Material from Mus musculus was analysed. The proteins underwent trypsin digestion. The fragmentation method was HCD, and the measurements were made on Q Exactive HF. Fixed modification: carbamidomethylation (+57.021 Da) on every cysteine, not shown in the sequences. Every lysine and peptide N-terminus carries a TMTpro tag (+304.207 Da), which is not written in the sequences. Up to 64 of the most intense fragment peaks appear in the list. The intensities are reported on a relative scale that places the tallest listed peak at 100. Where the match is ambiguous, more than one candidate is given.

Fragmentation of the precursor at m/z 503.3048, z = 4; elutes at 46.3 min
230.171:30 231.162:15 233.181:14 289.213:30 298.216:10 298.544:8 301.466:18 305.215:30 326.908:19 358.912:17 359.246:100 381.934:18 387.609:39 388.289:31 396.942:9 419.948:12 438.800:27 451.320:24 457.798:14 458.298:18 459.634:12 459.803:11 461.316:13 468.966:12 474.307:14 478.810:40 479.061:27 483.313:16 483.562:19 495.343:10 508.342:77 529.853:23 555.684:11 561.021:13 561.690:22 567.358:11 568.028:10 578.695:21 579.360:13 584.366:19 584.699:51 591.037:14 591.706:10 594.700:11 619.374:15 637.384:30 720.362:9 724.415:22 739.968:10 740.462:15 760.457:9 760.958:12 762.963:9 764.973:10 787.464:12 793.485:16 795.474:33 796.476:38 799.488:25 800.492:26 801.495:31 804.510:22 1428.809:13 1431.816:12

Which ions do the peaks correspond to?
451.320 -> y1 | 508.342 -> y2 | 637.384 -> y3 | 724.415 -> y4 | 461.316 -> b1 | 231.162 -> b1 2+ | 298.544 -> b2 3+ | 619.374 -> y3-H2O | 438.800 -> b2-NH3 2+ | 495.343 -> b3-NH3 2+ | 478.810 -> prec-H3PO4 4+ | 305.215 -> intact tag | 479.061 -> prec-H3PO4 4+ isotope

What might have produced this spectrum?
RKLS[+79.9663]LSEGK (0.90) or RKLSLS[+79.9663]EGK (0.10)
The doubt is over which residue is modified.

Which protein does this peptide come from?
Cytokine-like nuclear factor N-PAC (Glyr1, Q922P9), residues 127 to 135.

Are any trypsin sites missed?
No cut occurred after R1 and K2, so the count is 2.

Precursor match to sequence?
Error in ppm: +2.2 (calculated m/z 503.3037).

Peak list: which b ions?
b1 and b2.